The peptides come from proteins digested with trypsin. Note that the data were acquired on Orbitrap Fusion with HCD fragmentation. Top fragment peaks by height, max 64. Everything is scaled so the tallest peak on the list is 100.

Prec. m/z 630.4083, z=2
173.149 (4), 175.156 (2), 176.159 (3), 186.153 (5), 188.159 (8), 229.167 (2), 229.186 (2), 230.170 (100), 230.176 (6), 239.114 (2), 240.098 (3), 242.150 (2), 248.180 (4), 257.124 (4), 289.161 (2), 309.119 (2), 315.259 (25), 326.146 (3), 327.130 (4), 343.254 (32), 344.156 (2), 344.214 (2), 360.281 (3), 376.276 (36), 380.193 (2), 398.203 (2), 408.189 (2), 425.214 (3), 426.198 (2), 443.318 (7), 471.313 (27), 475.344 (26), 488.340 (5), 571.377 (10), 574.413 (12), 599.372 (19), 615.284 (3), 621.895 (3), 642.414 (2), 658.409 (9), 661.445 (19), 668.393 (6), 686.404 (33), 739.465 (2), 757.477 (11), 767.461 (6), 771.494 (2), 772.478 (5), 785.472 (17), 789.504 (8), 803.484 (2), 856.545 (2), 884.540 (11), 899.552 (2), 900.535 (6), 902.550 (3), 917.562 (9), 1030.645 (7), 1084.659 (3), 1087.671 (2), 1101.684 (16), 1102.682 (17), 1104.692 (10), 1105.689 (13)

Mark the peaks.
y1 376.28
y2 475.34
y3 574.41
y4 661.45
y5 789.50
y6 917.56
b1 343.25
b2 471.31
b3 599.37
b4 686.40
b5 785.47
b6 884.54
y5-H2O 771.49
y5-NH3 772.48
y6-H2O 899.55
y6-NH3 900.54
b4-H2O 668.39
b5-H2O 767.46
a1 315.26
a2 443.32
a3 571.38
a4 658.41
a5 757.48
a6 856.55
p-NH3 2+ 621.90
QQ internal 257.12
QQS-H2O internal 326.15
QQS internal 344.16
tag ion 230.17

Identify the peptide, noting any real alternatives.
[+229.1629]-LQQSVVK[+229.1629] - secure, 99%

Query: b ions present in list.
b1, b2, b3, b4, b5 and b6.